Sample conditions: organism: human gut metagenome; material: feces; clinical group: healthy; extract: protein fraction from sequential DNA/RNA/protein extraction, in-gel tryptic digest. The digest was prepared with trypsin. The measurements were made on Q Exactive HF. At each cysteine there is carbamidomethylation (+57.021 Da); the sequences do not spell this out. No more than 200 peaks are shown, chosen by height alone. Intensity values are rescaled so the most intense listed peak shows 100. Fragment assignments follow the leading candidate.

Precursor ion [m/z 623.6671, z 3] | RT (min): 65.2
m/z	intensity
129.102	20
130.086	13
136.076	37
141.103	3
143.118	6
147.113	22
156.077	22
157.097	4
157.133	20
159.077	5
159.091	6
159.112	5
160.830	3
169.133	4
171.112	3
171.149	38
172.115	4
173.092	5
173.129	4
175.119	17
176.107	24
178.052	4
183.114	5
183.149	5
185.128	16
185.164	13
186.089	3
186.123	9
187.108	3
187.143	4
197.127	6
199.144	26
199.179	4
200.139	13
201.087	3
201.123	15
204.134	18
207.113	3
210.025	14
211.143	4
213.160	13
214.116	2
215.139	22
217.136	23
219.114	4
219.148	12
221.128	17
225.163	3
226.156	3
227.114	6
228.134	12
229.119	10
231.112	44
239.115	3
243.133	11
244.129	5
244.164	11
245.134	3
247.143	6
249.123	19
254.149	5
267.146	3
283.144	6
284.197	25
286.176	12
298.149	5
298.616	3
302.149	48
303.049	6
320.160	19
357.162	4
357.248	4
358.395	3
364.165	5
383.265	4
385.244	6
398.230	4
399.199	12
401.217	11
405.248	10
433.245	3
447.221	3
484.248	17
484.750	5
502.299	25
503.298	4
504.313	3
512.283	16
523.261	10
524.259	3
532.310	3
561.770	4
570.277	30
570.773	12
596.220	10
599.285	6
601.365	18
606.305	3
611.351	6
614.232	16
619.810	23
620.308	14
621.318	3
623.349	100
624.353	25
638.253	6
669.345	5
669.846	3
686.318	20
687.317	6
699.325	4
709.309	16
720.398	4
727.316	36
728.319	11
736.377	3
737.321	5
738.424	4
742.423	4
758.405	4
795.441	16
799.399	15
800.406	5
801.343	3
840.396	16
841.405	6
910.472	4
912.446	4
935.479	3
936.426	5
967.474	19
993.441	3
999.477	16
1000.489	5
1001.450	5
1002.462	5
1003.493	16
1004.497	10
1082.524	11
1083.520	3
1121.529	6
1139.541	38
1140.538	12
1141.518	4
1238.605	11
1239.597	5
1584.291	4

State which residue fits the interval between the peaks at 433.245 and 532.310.
The gap is 99.065, which matches valine (V), residue mass 99.068.

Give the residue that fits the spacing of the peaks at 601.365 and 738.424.
Observed 137.059, residue mass 137.059, matched to histidine (H).

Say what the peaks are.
[(302.149, "b3-H2O"), (231.112, "b2-H2O"), (1139.541, "y13"), (570.277, "y13++"), (284.197, "int ALV"), (502.299, "y6"), (619.810, "y14++"), (147.113, "y1"), (129.102, "y1-H2O"), (249.123, "b2"), (320.160, "b3"), (601.365, "y7"), (204.134, "y2"), (484.248, "y11++"), (221.128, "a2"), (795.441, "y9"), (620.308, "y14++ isotope"), (130.086, "y1-NH3"), (228.134, "int VGA"), (570.773, "y13++ isotope"), (286.176, "int TAL"), (1140.538, "y13 isotope"), (1082.524, "y12"), (1238.605, "y14"), (405.248, "a4"), (186.123, "y2-H2O"), (385.244, "int TALV"), (1121.529, "y13-H2O"), (159.112, "y3++"), (484.750, "y11++ isotope"), (669.345, "y15++"), (1239.597, "y14 isotope"), (561.770, "y13-NH3++"), (910.472, "y10"), (383.265, "int ALVV"), (503.298, "y6 isotope"), (398.230, "y9++"), (738.424, "y8"), (1083.520, "y12 isotope"), (433.245, "b4"), (532.310, "b5"), (669.846, "y15++ isotope"), (187.108, "y2-NH3"), (447.221, "y10-NH3++")]

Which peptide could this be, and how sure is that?
FTALVVVGDGN(+0.98)GHVGAGLGK (confidence 99%)

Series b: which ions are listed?
b2, b3, b4 and b5.

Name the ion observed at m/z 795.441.
m/z 795.441 is due to y9, that is, the last 9 residues (GHVGAGLGK), charge 1+.

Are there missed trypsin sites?
There are none.

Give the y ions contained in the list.
y1, y2, y3, y6, y7, y8, y9, y10, y11, y12, y13, y14 and y15.